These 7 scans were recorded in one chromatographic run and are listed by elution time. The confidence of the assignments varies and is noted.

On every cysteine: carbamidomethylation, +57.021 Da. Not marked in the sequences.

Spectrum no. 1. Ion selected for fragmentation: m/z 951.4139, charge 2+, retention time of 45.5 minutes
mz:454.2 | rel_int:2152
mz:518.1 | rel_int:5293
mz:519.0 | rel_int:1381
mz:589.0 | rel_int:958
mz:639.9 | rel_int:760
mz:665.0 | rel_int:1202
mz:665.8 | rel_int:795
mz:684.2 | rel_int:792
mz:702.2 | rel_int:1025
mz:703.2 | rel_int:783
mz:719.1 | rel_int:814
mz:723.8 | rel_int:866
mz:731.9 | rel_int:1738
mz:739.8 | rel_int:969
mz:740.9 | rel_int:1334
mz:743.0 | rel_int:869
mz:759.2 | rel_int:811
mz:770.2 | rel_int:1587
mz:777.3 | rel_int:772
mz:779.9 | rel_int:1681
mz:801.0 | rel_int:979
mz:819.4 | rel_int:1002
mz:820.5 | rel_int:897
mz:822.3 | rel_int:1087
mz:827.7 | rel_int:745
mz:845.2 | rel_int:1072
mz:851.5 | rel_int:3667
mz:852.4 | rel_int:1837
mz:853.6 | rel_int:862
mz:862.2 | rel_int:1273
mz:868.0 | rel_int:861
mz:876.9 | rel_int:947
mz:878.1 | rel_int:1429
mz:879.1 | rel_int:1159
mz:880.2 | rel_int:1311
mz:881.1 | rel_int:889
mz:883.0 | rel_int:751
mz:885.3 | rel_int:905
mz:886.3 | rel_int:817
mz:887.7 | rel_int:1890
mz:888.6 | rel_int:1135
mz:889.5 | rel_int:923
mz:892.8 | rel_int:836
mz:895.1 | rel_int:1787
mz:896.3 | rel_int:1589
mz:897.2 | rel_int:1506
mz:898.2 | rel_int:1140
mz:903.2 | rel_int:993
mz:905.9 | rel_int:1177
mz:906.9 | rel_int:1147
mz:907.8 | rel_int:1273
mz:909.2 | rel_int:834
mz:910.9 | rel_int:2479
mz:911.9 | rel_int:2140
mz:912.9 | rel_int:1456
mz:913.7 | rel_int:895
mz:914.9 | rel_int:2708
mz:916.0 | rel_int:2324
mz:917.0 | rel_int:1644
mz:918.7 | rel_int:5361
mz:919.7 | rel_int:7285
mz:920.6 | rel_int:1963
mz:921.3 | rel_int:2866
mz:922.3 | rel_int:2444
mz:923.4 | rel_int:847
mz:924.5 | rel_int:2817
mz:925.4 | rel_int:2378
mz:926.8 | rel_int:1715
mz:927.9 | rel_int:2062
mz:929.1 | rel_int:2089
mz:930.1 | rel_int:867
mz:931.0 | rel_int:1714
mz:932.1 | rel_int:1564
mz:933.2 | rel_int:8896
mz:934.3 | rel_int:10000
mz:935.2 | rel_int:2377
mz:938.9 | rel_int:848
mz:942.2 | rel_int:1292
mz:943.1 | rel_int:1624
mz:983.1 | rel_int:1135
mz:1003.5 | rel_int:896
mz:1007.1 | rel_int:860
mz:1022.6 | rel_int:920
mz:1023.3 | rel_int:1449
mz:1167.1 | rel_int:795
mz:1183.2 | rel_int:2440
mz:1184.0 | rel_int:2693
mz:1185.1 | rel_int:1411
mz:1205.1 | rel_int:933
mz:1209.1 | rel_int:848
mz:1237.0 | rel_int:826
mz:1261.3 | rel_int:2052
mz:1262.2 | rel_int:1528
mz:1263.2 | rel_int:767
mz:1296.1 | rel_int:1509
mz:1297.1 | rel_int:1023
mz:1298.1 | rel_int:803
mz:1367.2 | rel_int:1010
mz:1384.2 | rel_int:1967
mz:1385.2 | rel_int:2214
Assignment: SIYNQLCQDDM[Oxidation]PM[Oxidation]VR, probability 0.99
Backbone bonds with an ion: 9 of 14 | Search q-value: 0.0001
Assigned peaks:
518.1 y4
851.5 y13++
1183.2 y9
895.1 y7
779.9 y6
1296.1 y10
1023.3 y8
519.0 y4 13C
942.2 parent-H2O++
862.2 b7-NH3
907.8 y14++
665.0 y5
702.2 b6-NH3
1297.1 y10 13C
589.0 b5-NH3
1007.1 b8
719.1 b6

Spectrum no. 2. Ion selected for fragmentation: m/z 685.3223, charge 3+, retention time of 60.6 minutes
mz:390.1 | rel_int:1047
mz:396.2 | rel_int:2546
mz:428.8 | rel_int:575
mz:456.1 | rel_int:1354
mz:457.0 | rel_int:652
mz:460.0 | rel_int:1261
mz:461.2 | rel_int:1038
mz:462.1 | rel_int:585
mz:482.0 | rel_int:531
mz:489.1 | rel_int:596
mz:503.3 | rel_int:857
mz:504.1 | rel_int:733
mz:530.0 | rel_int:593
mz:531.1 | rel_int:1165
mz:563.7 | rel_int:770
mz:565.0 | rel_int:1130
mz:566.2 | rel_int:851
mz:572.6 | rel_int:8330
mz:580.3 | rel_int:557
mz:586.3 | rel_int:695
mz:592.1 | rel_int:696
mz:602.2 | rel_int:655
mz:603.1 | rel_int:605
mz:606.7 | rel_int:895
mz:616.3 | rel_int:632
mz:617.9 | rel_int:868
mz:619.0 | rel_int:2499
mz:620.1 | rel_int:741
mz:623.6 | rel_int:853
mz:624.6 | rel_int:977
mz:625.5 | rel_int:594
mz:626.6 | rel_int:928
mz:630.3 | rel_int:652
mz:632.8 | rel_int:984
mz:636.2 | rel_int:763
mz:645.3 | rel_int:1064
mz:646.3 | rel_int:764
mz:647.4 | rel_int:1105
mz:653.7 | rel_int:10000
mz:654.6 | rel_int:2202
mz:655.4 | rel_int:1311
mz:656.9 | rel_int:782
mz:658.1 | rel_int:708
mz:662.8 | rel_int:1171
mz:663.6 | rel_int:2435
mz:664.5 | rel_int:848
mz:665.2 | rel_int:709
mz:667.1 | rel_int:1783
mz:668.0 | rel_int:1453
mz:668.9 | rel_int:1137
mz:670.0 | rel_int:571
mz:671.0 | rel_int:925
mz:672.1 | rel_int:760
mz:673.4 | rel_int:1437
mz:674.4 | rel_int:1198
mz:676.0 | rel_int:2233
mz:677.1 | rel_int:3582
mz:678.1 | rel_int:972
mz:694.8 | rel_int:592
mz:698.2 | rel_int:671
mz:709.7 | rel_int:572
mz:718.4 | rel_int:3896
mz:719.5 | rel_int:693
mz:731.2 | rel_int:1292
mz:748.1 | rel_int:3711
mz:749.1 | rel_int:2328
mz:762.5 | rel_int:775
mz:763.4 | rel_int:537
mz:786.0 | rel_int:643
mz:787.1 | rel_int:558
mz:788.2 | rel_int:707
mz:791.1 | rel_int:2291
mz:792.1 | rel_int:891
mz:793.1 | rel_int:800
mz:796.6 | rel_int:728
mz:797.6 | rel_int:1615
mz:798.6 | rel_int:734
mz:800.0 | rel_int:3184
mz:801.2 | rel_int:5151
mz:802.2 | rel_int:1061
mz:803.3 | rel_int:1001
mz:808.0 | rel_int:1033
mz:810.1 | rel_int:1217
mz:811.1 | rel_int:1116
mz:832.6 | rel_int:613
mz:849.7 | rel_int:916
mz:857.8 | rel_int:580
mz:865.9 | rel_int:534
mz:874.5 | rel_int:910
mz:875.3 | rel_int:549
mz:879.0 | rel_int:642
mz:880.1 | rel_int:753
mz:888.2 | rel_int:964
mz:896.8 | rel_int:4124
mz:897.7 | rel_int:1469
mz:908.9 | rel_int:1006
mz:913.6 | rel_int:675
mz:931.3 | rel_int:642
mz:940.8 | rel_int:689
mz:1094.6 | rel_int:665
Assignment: VENLYEGPMDDPYATAIR, probability 0.99
Backbone bonds with an ion: 6 of 17 | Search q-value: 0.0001
Assigned peaks:
653.7 y12++
718.4 y13++
748.1 b6
677.1 y6-NH3
800.0 y14++
619.0 b5
749.1 b6 13C
791.1 y7
797.6 b14++
456.1 b4
460.0 y4
531.1 y5
678.1 y6-NH3 13C
888.2 y8-H2O
792.1 y7 13C
620.1 b5 13C

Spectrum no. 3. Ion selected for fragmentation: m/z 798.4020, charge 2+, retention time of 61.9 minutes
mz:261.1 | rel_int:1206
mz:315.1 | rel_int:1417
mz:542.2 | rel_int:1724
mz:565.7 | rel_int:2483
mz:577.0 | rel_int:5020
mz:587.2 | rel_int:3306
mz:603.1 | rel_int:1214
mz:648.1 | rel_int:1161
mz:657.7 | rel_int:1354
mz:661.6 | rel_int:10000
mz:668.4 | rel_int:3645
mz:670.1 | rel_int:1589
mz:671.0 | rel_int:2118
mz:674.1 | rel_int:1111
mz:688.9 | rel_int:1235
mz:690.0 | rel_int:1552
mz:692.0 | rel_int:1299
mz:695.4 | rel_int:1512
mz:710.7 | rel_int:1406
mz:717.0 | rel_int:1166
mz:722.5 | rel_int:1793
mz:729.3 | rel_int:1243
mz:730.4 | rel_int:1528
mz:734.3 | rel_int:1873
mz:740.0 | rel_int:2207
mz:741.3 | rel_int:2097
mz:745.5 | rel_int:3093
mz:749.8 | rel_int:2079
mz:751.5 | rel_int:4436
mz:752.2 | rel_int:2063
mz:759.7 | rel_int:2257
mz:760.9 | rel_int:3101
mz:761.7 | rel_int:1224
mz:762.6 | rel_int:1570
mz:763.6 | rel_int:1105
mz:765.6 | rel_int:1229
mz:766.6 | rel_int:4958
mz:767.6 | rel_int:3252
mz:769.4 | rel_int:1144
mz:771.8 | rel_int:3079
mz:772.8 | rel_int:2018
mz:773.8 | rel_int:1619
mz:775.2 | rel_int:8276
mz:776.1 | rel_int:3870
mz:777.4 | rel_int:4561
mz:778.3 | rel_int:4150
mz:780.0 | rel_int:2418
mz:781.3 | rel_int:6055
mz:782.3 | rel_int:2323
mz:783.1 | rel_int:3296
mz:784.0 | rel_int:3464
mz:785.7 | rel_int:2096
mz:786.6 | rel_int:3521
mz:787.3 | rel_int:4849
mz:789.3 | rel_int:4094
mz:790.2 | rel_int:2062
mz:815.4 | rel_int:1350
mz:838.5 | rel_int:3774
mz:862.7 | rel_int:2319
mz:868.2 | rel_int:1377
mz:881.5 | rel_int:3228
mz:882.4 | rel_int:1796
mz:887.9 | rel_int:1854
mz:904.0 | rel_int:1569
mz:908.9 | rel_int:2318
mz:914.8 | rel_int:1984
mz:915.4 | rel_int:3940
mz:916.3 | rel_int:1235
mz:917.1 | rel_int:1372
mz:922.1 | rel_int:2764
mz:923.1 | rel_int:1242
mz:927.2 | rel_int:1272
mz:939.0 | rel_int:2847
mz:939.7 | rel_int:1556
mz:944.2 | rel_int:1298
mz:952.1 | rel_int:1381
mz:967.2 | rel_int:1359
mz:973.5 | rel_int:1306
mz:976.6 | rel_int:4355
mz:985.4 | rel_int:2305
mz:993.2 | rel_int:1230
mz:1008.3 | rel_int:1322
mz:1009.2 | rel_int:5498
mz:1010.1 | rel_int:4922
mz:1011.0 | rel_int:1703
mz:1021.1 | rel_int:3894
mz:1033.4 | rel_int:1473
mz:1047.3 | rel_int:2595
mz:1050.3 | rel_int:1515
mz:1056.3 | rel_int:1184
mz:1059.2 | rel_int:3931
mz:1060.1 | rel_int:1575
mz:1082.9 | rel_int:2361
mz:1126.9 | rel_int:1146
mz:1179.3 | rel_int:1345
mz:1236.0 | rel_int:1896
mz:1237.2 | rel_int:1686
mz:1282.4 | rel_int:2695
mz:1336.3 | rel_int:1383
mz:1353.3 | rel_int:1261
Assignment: unassigned

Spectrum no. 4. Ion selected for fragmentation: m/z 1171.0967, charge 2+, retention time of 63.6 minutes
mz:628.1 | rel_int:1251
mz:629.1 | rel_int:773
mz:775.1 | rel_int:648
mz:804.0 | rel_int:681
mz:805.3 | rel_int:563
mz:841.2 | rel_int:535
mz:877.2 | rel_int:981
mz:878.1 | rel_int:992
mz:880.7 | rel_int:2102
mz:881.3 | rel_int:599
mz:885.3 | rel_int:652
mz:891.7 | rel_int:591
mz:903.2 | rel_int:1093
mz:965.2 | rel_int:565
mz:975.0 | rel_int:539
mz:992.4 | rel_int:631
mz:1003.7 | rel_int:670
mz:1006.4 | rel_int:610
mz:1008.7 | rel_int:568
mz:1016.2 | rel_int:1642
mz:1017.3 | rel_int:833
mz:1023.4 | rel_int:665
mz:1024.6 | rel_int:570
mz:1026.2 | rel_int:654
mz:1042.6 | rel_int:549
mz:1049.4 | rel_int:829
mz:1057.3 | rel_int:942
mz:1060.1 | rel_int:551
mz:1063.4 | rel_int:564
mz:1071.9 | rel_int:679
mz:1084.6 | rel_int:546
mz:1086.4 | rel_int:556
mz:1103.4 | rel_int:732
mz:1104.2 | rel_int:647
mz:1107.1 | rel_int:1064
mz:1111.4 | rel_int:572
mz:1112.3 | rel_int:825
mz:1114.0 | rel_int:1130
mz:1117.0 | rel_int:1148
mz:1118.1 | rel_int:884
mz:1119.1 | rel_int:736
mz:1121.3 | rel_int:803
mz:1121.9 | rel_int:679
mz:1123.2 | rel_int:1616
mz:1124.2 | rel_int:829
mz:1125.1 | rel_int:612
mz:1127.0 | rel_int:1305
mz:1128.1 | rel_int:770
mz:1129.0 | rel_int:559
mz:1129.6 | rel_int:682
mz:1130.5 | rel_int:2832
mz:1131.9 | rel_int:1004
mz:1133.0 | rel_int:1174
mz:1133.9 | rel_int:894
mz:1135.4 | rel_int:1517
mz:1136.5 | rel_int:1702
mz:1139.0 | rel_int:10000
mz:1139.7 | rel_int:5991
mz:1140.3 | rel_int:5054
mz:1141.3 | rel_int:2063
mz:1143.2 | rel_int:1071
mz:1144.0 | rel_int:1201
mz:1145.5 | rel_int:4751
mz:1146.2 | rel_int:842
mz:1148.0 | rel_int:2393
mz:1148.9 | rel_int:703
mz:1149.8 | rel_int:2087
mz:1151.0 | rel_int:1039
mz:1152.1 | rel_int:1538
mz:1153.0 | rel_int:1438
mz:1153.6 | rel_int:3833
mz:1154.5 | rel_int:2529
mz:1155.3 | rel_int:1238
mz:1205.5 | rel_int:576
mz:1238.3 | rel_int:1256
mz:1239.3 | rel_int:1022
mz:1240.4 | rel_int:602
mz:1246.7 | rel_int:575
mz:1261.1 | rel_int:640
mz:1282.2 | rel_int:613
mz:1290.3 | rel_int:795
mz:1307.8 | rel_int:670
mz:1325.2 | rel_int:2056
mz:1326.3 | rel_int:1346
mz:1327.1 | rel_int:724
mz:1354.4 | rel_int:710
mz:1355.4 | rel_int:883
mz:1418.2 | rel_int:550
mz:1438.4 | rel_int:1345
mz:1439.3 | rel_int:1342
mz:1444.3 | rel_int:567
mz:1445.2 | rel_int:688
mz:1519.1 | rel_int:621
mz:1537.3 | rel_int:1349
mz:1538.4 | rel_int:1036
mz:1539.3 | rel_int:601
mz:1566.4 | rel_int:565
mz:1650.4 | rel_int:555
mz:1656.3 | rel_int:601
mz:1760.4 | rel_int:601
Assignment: KDLYGNIVLSGGTTM[Oxidation]FPGIADR, probability 0.90
Backbone bonds with an ion: 8 of 21 | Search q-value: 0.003
Assigned peaks:
1325.2 y13
1016.2 b9
1537.3 y15
1326.3 y13 13C
1438.4 y14
1439.3 y14 13C
1238.3 y12
628.1 y6
903.2 b8
1143.2 b11-NH3
1107.1 y10-NH3 or y21++
1538.4 y15 13C
1239.3 y12 13C
1017.3 b9 13C
1049.4 y20++
1103.4 b10
804.0 b7
775.1 y7
1104.2 b10 13C
1566.4 b15
1086.4 b10-NH3
1650.4 y16

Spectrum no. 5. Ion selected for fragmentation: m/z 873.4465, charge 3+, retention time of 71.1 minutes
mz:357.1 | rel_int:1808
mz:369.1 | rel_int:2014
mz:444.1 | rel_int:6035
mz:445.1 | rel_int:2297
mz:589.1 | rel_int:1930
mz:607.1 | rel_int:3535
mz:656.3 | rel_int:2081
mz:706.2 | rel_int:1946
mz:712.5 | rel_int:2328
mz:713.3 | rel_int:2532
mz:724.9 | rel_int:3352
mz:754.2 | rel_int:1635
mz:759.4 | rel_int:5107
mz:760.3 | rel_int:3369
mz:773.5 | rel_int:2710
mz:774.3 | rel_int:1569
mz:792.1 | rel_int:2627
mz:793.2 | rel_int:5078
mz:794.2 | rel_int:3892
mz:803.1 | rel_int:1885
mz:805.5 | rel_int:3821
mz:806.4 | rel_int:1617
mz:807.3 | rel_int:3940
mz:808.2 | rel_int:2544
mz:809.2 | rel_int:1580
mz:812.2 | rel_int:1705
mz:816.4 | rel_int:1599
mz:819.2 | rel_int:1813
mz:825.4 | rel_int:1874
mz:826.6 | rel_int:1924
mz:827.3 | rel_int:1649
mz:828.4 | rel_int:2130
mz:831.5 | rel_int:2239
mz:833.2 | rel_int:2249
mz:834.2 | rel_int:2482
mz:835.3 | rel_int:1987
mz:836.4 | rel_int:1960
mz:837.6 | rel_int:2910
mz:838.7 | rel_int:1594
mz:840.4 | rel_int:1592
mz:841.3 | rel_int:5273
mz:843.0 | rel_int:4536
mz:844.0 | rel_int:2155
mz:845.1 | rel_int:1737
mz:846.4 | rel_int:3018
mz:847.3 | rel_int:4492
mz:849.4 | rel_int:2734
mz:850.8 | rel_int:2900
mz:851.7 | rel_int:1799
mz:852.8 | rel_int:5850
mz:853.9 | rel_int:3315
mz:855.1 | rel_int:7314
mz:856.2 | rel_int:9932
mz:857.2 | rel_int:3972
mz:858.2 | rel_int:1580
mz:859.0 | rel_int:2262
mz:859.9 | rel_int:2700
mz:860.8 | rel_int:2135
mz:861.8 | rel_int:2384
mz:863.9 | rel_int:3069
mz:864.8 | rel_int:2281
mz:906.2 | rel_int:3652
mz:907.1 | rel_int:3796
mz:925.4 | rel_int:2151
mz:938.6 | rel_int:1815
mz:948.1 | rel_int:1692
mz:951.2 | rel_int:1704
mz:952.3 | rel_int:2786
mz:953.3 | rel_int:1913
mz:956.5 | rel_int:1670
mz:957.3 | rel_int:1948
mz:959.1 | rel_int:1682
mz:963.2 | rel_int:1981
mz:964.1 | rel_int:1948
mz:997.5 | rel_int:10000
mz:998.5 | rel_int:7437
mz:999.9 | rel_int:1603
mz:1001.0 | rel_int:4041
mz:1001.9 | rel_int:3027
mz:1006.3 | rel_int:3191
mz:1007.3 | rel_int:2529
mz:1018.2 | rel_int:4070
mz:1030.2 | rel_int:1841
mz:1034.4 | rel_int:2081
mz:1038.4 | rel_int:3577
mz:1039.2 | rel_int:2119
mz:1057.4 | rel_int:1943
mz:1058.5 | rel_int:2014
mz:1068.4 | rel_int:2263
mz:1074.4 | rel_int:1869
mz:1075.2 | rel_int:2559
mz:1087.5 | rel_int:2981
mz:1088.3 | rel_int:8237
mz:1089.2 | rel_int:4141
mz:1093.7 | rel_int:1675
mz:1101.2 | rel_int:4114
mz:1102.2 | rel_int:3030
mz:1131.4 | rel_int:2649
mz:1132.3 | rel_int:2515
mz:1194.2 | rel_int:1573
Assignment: IPEGM[Oxidation]ASEQAAPLLCAGVTVYSPLK, probability 0.90
Backbone bonds with an ion: 11 of 24 | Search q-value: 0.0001
Assigned peaks:
997.5 b20-H2O++
1088.3 b21++
444.1 y4
759.4 y14++
793.2 b15++
807.3 y7
906.2 b18++ or y8
1038.4 y20++
607.1 y5
1006.3 b20++
808.2 y7 13C
445.1 y4 13C
828.4 b16++
656.3 b13++
1034.4 y10
706.2 y6
589.1 y5-H2O
357.1 y3
959.1 y18++

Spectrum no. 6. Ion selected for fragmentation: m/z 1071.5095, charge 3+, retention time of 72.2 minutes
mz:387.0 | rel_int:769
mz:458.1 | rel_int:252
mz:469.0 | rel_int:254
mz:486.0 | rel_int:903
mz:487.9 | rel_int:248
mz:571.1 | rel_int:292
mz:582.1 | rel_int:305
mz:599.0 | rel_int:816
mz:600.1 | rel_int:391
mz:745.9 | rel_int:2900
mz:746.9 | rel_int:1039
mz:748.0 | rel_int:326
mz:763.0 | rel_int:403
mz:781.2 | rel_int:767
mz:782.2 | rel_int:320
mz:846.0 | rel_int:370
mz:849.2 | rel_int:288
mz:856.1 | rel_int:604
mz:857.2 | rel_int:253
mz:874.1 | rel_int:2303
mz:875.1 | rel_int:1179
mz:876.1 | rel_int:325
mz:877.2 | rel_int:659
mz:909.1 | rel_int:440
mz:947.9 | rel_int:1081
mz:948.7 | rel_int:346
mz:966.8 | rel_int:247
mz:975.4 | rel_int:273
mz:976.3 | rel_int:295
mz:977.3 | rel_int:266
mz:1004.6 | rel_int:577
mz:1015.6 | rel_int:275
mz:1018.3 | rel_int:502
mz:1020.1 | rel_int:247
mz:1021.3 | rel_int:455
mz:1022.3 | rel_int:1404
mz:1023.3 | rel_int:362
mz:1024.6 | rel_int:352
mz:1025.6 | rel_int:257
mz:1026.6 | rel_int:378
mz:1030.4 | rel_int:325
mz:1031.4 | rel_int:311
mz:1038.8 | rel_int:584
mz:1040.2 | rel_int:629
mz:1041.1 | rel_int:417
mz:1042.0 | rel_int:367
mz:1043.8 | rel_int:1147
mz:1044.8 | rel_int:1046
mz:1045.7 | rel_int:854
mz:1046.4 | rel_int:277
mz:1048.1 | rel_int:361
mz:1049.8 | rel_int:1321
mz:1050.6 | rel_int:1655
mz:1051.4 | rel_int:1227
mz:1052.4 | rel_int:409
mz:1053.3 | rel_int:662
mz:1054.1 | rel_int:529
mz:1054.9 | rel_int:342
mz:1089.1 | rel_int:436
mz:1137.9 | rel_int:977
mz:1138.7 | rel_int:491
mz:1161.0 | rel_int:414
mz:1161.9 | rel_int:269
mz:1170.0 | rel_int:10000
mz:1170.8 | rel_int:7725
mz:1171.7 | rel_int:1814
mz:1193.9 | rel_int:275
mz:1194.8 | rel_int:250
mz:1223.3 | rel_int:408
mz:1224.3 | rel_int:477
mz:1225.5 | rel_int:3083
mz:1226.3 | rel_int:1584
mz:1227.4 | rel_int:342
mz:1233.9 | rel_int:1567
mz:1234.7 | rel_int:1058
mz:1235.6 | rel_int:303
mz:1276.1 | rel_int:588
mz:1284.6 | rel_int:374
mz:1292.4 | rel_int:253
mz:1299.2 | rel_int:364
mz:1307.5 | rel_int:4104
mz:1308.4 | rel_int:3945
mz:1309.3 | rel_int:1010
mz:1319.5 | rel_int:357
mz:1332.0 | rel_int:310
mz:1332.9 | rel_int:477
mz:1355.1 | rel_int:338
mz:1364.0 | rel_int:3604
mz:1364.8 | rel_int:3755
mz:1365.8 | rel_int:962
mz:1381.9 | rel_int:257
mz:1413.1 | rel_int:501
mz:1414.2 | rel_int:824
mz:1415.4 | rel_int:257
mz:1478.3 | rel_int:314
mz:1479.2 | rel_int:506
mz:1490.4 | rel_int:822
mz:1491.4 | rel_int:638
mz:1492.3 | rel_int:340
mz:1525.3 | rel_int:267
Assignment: CPEVLFQPSFIGM[Oxidation]EAPGIHETTYNSIMK, probability 0.90
Backbone bonds with an ion: 9 of 27 | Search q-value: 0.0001
Assigned peaks:
1170.0 y21++
1307.5 y23++
1364.0 y24++
1225.5 y22-H2O++ or y22-NH3++
745.9 y13++
1233.9 y22++
947.9 y17++
486.0 b4
599.0 b5
1004.6 y18++
600.1 b5 13C
846.0 y15++
1478.3 y26++

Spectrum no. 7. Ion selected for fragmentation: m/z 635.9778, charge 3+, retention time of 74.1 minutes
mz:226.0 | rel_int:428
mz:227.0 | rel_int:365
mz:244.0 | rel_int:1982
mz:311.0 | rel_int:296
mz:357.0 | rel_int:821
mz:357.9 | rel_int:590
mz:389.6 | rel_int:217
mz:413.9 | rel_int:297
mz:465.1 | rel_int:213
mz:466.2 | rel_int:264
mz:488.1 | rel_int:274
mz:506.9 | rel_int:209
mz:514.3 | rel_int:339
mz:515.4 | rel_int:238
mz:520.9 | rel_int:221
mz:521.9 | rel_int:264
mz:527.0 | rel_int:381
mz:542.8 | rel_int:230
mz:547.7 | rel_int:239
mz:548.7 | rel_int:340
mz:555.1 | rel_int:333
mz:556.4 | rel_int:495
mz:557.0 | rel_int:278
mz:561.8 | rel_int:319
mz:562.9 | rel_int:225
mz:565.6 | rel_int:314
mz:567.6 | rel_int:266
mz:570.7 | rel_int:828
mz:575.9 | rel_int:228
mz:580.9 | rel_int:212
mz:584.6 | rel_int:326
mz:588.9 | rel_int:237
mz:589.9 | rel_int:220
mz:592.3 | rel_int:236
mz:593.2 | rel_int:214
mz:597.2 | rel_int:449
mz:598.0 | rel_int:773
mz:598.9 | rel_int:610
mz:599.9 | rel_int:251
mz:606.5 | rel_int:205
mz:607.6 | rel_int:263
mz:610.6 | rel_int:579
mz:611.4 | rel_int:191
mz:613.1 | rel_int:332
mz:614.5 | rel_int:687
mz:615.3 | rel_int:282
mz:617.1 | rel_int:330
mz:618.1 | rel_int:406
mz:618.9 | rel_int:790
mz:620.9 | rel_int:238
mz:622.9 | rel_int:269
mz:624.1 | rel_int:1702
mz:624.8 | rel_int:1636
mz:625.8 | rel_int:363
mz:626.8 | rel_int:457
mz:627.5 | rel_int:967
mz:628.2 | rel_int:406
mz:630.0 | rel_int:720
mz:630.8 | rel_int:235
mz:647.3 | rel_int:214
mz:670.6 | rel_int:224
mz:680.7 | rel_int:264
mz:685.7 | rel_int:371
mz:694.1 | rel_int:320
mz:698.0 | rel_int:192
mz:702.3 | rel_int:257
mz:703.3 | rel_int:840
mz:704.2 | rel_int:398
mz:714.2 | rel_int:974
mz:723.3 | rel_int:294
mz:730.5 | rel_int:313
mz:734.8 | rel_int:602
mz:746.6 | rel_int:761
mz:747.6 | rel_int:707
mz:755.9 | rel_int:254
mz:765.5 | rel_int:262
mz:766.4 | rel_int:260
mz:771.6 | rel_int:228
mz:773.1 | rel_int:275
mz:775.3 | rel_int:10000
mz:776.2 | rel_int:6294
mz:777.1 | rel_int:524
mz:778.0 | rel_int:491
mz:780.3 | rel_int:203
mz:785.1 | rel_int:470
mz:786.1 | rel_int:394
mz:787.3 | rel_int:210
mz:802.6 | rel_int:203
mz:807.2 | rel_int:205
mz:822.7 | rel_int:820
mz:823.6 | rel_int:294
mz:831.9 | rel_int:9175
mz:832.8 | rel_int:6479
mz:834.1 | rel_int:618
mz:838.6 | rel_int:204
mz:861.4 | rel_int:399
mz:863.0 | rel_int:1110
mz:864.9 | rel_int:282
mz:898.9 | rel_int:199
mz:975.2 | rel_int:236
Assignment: DQIGSFYYFPSLGFHK, probability 0.80
Assigned peaks:
775.3 y13++
831.9 y14++
244.0 b2
703.3 y11++
357.0 b3

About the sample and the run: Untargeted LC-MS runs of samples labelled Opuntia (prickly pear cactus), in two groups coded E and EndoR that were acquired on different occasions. For digestion, trypsin was used. Fragmentation technique: CID. Fragment m/z values are accurate only to about 0.5.